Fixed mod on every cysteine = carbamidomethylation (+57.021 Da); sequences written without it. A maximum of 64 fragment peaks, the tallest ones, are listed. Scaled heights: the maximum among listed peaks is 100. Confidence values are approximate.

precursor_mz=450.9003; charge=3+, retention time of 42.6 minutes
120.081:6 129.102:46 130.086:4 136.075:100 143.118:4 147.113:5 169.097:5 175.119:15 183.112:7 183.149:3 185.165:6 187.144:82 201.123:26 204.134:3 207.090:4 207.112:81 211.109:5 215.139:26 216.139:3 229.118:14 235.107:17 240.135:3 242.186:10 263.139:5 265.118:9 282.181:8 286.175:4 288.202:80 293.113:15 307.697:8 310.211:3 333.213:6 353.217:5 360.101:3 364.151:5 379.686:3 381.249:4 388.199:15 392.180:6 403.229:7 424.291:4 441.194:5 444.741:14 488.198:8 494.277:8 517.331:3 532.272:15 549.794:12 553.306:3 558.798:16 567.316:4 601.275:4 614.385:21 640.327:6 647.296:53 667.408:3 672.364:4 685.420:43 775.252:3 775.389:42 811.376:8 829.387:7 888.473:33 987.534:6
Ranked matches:
- AYEVLKDEDLR: secure
PTMs: none; Theoretical neutral mass: 1349.6827 Da; Intensity explained: 63%; Bond coverage: 10 of 10; Taxon: Homo sapiens; Precursor neutral mass: 1349.679 Da; Stretches of unproven order: none
Assignments:
120.081 6 unassigned
129.102 46 unassigned
130.086 4 unassigned
136.075 100 immonium Y
143.118 4 unassigned
147.113 5 unassigned
169.097 5 unassigned
175.119 15 y1
183.112 7 unassigned
183.149 3 unassigned
185.165 6 unassigned
187.144 82 unassigned
201.123 26 int(EV-CO)
204.134 3 unassigned
207.090 4 unassigned
207.112 81 a2
211.109 5 int(EV-H2O)
215.139 26 unassigned
216.139 3 unassigned
229.118 14 int(EV)
235.107 17 b2
240.135 3 unassigned
242.186 10 int(LK)
263.139 5 unassigned
265.118 9 int(YE-CO)
282.181 8 unassigned
286.175 4 unassigned
288.202 80 y2
293.113 15 int(YE)
307.697 8 unassigned
310.211 3 unassigned
333.213 6 unassigned
353.217 5 unassigned
360.101 3 int(DED)
364.151 5 b3
379.686 3 y6-NH3++
381.249 4 unassigned
388.199 15 y6++
392.180 6 int(YEV)
403.229 7 y3
424.291 4 unassigned
441.194 5 unassigned
444.741 14 y7++
488.198 8 int(KDED)
494.277 8 y8++
517.331 3 unassigned
532.272 15 y4
549.794 12 y9-H2O++
553.306 3 unassigned
558.798 16 y9++
567.316 4 unassigned
601.275 4 unassigned
614.385 21 unassigned
640.327 6 y10++
647.296 53 y5
667.408 3 unassigned
672.364 4 unassigned
685.420 43 unassigned
775.252 3 unassigned
775.389 42 y6
811.376 8 unassigned
829.387 7 unassigned
888.473 33 y7
987.534 6 y8
Further peaks fit a co-eluting peptide: TIAPALVSK, 2+, precursor 450.28. Ions: 147.113 is y1 | 215.139 is b2 | 286.175 is b3 | 333.213 is y3 | 517.331 is y5 | 614.385 is y6 | 685.420 is y7

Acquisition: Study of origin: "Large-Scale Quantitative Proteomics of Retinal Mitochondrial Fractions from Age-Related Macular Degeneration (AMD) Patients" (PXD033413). The analysed material came from Homo sapiens. Experimental condition: material: retinal pigment epithelium, organelle-enriched fraction; clinical group: no AMD (Minnesota Grading System stage 1). The sample was digested using trypsin. These spectra were measured on Orbitrap Fusion Lumos.